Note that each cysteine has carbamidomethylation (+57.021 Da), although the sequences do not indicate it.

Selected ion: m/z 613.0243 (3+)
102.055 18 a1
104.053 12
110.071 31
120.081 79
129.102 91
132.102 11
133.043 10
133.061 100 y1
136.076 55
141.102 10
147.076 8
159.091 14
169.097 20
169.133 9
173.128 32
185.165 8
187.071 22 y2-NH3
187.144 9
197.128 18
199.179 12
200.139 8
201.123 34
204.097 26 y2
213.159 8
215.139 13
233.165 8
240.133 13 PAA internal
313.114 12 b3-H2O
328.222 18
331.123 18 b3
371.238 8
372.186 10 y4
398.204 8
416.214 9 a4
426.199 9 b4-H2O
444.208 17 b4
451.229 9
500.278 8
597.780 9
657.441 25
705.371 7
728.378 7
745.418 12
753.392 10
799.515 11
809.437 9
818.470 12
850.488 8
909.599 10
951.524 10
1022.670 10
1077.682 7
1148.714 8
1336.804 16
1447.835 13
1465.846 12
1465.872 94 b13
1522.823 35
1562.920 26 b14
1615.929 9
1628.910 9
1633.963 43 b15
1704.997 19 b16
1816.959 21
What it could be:
#1 ESNLIKVRGLLIEPAAN - strong
Chemical formula: C81H141N23O25; Calculated monoisotopic mass: 1836.0469 Da; Precursor error: +2.3 ppm; Explained intensity: 35%; Bonds covered: 6 of 16; Protein: Protein-glutamine gamma-glutamyltransferase 2 (Tgm2, P21981); Protein's organism: Mus musculus

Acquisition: The analysed material came from Mus musculus. Experimental condition: extract: 80% acetonitrile supernatant, HLB solid phase extraction, reduced and alkylated peptides. No digest: the peptides were measured without adding a protease. The mass spectrometer used for acquisition was Q Exactive.